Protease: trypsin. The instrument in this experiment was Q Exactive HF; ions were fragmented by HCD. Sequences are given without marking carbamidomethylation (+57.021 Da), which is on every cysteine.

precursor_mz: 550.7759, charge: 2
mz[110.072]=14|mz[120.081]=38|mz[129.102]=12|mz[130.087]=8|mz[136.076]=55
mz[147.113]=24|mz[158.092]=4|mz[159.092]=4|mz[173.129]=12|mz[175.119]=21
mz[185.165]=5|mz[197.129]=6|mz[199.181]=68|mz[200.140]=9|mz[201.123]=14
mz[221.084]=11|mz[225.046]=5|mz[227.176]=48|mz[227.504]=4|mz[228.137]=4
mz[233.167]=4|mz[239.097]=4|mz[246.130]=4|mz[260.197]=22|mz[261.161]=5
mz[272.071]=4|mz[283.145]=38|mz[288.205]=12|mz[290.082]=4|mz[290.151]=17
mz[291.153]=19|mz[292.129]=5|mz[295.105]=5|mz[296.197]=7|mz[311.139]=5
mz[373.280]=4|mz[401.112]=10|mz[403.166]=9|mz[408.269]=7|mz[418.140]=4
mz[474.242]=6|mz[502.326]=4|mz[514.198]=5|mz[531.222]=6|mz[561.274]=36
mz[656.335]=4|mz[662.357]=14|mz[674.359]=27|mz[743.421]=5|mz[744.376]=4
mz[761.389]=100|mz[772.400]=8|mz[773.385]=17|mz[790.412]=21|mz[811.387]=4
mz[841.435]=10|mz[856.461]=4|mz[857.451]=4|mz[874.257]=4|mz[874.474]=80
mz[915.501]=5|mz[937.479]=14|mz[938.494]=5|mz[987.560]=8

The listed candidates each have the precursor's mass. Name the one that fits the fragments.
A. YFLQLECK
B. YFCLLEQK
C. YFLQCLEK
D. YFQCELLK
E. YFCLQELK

Option: D; peptide: YFQCELLK. Matched ions (b and y): 4 for A, 4 for B, 4 for C, 8 for D and 5 for E.

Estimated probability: 0.99
Annotation:
120.08: imm F
129.10: y1-H2O+
130.09: y1-NH3+
136.08: imm Y
147.11: y1+
260.20: y2+
283.15: a2+
311.14: b2+
373.28: y3+
403.17: internal-CEL
418.14: internal-QCE
502.33: y4+
531.22: internal-QCEL
662.36: y5+
772.40: y6-H2O+
773.39: y6-NH3+
790.41: y6+
937.48: y7+